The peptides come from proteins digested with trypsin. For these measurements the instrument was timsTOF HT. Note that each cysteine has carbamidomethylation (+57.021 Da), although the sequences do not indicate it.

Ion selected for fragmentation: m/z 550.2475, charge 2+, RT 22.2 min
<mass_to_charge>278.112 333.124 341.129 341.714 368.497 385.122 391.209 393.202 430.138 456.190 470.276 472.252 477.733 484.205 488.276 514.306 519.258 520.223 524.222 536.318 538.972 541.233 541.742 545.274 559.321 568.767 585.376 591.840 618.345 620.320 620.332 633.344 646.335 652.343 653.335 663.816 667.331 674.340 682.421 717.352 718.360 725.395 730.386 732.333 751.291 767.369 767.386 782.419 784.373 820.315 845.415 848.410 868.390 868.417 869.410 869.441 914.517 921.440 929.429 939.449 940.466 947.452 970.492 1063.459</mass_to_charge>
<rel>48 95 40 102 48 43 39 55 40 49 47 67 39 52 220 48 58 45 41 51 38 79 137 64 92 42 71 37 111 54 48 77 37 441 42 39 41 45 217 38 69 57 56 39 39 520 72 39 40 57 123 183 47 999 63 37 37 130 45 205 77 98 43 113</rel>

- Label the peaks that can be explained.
  652.343 = y5; 767.369 = y6; 868.417 = y7; 939.449 = y8; 333.124 = b3; 472.252 = y4-NH3; 921.440 = y8-H2O; 430.138 = b4-H2O; 278.112 = internal YN

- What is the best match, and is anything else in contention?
  CATDYNISR
Conf.: almost certain, 99%

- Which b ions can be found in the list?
  b3.

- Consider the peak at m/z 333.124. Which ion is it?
  m/z 333.124 is identified as b3, representing the first 3 residues (CAT), charge 1+.

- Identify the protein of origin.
  acetyl-CoA C-acetyltransferase (D1632_11825, A0A3M7L8M0), residues 163 to 171; number of other genes with the same peptide: 1.

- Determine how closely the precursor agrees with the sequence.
  The calculated m/z is 550.2455, so the error is +3.7 ppm.